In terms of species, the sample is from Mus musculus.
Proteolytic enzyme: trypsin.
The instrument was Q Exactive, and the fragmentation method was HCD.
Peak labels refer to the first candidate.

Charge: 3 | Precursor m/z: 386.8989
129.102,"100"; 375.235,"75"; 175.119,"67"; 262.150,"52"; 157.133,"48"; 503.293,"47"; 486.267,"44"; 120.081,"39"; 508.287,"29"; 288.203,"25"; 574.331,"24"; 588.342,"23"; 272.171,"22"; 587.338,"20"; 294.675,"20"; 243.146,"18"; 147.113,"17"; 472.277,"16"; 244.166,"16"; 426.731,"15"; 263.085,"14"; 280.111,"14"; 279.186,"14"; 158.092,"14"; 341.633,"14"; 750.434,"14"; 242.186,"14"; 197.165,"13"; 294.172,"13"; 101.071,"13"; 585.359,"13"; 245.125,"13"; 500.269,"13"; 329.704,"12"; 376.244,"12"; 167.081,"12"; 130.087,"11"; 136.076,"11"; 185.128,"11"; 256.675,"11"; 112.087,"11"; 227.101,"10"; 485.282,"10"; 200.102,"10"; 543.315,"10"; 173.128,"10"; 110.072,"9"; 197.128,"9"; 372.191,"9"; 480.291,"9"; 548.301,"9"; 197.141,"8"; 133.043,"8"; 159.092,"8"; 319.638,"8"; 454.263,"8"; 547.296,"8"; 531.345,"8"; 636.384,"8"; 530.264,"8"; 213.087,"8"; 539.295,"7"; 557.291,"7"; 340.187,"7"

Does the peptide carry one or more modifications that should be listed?
No modifications to list.

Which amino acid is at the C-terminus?
Residue: arginine (R).

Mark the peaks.
ion	m/z
y1	175.119
y2	262.150
y3	375.235
y4	503.293
y5	574.331
b2	242.186
b4	472.277
b5	585.359
y1-NH3	158.092
y2-NH3	245.125
y4-H2O	485.282
y4-NH3	486.267
y4-H2O^2	243.146
b4-H2O	454.263
Imm-Q	101.071
Imm-R-NH3	112.087

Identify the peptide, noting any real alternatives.
LKETLAQLSR
ID confidence: near certain

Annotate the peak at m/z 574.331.
m/z 574.331 is assigned as y5, that is, the last 5 residues (AQLSR), charge 1+.

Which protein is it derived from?
Protein ECT2 (Ect2, Q07139), residues 383 to 392.

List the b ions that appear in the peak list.
b2, b4 and b5.

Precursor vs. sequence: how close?
The error is -1.7 ppm relative to the theoretical m/z of 386.8996.